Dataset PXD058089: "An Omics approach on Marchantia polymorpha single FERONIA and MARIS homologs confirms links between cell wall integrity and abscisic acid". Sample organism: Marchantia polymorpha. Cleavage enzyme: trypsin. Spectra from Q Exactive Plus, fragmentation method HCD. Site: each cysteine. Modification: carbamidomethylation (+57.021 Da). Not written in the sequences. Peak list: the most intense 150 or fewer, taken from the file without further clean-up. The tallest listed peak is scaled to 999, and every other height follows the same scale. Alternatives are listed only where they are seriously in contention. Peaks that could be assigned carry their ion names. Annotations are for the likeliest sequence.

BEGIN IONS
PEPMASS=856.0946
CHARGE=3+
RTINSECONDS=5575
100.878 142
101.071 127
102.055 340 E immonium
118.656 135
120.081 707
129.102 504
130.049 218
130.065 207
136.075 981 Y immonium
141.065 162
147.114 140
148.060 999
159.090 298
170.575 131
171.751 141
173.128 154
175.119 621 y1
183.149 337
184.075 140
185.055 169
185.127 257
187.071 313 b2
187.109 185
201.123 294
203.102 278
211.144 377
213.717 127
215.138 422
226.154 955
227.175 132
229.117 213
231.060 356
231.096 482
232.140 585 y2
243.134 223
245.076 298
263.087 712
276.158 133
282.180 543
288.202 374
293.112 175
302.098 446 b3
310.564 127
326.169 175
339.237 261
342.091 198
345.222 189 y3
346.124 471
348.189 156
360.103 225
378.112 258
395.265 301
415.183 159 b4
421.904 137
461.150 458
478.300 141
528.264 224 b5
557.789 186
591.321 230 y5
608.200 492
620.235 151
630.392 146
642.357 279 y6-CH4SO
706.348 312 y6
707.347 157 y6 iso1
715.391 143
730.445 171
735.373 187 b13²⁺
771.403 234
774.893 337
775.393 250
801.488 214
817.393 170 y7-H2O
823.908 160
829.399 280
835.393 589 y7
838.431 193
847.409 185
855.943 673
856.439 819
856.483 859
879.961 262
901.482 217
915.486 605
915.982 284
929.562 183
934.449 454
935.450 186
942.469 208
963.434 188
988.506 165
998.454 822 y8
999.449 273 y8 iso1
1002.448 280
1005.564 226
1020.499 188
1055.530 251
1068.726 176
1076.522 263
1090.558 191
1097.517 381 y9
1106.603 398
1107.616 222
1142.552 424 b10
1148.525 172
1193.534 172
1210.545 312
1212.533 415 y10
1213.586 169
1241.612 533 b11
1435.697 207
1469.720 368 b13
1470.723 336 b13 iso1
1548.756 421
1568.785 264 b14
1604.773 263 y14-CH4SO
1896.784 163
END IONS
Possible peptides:
1. ADDLLITRDEVLDVYEDM[Oxidation]VLGR [99%]
PTMs: oxidation on M18
Formula: C110H180N28O40S
Bond coverage: 15 of 21
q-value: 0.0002
Observed mass: 2565.262 Da